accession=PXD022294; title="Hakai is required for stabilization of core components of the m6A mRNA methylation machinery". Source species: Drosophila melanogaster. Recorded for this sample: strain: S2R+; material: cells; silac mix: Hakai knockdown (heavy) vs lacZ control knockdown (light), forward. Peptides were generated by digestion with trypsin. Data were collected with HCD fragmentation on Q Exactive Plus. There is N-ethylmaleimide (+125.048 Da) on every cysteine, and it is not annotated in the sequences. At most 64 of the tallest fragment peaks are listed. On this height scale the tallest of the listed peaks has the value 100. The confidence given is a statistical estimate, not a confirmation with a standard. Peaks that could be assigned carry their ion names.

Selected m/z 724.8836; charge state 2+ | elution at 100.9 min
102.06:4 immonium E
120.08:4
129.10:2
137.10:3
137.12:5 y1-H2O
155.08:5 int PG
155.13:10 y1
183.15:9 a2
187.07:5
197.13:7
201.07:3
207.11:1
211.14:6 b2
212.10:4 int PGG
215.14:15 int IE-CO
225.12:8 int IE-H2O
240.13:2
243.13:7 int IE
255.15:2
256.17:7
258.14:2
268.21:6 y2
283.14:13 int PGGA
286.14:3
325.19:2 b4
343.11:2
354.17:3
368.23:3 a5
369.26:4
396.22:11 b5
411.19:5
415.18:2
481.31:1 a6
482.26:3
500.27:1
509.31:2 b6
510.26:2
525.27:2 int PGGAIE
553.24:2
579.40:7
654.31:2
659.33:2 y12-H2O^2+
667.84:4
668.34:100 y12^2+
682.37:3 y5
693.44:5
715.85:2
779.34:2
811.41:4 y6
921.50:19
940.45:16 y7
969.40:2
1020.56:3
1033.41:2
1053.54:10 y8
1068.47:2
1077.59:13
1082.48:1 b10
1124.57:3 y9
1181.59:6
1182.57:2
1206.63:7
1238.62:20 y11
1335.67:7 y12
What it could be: {"IPGGAIEESCVLK[+8.0142]": "confident"}
Modifications: a heavy SILAC label on K13
Molecular formula: C57[13C]6H105N13[15N]2O21S
Calculated monoisotopic mass: 1447.7472 Da
Error: +3.7 ppm
Intensity explained: 66%
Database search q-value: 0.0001